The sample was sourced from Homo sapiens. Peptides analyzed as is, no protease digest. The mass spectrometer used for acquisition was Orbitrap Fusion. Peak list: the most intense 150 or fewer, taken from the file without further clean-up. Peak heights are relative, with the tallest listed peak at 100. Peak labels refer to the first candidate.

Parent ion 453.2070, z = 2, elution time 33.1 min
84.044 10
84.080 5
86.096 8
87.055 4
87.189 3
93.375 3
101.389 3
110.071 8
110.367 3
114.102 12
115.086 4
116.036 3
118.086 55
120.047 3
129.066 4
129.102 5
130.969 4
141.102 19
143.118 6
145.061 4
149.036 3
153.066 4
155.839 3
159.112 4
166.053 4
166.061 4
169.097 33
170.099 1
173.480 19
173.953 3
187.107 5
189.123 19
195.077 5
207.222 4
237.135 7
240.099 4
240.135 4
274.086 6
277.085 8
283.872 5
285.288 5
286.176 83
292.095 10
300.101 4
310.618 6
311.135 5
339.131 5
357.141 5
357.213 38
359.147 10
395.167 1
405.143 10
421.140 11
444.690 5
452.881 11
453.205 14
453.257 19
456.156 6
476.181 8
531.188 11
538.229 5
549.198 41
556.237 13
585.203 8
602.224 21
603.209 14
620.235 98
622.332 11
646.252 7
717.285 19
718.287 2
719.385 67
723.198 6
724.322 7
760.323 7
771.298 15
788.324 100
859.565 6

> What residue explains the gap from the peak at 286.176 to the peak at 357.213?
Spacing 71.037 -> alanine (A), residue mass 71.037.

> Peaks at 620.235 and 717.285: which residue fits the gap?
The gap comes to 97.050. The residue that fits is proline (P), residue mass 97.053.

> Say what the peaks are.
788.324 = b8, 620.235 = b6, 286.176 = y3, 118.086 = y1, 549.198 = b5, 357.213 = y4, 169.097 = internal-AP, 602.224 = b6-H2O, 141.102 = internal-AP-CO, 189.123 = y2, 717.285 = b7, 771.298 = b8-NH3, 603.209 = b6-NH3, 453.205 = precursor^2, 556.237 = b6-CH4SO, 531.188 = b5-H2O, 421.140 = b4, 292.095 = b3, 84.044 = imm. E-H2O, 405.143 = internal-M[Oxidation]EQ, 476.181 = internal-M[Oxidation]EQA, 277.085 = internal-M[Oxidation]E, 724.322 = b8-CH4SO, 274.086 = b3-H2O, 444.690 = precursor-NH3^2, 357.141 = b4-CH4SO, 240.135 = internal-APA, 145.061 = b2, 718.287 = b7 13C, 170.099 = internal-AP 13C

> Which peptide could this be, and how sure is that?
GSM[Oxidation]EQAPAV (99%)

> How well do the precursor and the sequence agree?
Calculation gives m/z 453.2053, hence an error of +3.8 ppm.

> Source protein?
RelA-associated inhibitor (PPP1R13L, Q8WUF5), residues 525 to 533.